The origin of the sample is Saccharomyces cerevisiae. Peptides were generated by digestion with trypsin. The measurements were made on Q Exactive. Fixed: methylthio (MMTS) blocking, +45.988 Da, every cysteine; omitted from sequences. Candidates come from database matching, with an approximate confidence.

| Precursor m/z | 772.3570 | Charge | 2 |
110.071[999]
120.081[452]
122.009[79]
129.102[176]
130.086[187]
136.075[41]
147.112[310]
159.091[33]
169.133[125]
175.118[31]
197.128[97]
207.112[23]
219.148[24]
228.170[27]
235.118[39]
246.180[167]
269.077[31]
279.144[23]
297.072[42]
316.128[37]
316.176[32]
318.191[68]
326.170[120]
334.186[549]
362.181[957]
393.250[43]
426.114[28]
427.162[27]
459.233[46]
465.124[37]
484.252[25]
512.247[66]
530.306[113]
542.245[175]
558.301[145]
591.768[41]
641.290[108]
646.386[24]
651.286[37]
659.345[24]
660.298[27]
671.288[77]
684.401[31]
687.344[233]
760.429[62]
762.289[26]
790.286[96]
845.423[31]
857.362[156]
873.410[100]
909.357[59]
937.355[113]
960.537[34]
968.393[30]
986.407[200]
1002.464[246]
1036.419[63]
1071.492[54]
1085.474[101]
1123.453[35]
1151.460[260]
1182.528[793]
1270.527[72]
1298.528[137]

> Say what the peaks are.
y1: 147.112
y2: 246.180
y3: 393.250
y4: 542.245
y5: 671.288
y6: 857.362
y7: 986.407
y8: 1085.474
y9: 1182.528
y9^2+: 591.768
y10^2+: 660.298
b3: 362.181
b4: 459.233
b5: 558.301
b6: 687.344
b8: 1002.464
b9: 1151.460
b10: 1298.528
y1-H2O: 129.102
y1-NH3: 130.086
y2-H2O: 228.170
y7-H2O: 968.393
y10-H2O^2+: 651.286
b2-H2O: 207.112
a2: 197.128
a3: 334.186
a5: 530.306
a6: 659.345
a10: 1270.527
internal HP: 235.118
internal CF-CO: 269.077
internal CF: 297.072
internal EW: 316.128
internal PVE: 326.170
internal ECF: 426.114
internal WEC: 465.124
internal PVEW: 512.247
internal PVEWE: 641.290
internal PVEWEC: 790.286
H immonium: 110.071
F immonium: 120.081
W immonium: 159.091

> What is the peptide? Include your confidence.
(-17.03)-QLHPVEWECFVK, very strong